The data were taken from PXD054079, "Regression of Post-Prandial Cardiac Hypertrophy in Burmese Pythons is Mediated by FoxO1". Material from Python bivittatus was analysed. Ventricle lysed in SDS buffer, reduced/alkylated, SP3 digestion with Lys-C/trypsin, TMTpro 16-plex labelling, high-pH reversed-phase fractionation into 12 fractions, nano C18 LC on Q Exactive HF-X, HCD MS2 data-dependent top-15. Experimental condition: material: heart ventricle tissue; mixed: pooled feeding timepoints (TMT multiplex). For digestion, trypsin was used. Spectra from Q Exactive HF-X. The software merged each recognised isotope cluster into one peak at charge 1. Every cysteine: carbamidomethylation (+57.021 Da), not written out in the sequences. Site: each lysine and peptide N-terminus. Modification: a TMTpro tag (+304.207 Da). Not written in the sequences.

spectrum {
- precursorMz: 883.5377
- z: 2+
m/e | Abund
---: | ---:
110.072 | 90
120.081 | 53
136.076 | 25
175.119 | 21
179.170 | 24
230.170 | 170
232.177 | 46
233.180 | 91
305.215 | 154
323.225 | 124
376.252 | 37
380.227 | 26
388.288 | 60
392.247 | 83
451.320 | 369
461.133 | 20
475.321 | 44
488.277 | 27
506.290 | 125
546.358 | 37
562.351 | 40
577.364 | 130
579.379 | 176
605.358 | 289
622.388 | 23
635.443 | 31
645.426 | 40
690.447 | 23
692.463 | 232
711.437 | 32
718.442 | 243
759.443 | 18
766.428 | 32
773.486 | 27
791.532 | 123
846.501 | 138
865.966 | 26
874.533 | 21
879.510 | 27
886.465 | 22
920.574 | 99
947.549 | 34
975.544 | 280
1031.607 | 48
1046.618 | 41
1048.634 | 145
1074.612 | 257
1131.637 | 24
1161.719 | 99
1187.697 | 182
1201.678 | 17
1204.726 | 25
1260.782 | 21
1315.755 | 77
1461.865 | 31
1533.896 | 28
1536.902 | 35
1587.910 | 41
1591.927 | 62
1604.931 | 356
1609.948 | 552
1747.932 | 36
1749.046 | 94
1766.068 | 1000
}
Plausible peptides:
#1 SNVIQEVLQK 0.99
Modifications: only the fixed ones; Molecular formula: C66[13C]14H138N16[15N]4O23; Mass error: +0.8 ppm; Backbone bonds with an ion: 9 of 9; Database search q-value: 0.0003; Taxon: Python bivittatus; Residues the ladder does not order: none
Peak labels: 451.320 y1; 579.379 y2; 692.463 y3; 791.532 y4; 920.574 y5; 1048.634 y6; 1161.719 y7; 1260.782 y8; 392.247 b1; 506.290 b2; 605.358 b3; 718.442 b4; 846.501 b5; 975.544 b6; 1074.612 b7; 1187.697 b8; 1315.755 b9; 562.351 y2-NH3; 1031.607 y6-NH3; 622.388 y8-NH3++; 488.277 b2-H2O; 577.364 a3; 690.447 a4; 947.549 a6; 1046.618 a7; 874.533 parent-H2O++; 1766.068 parent; 305.215 tag ion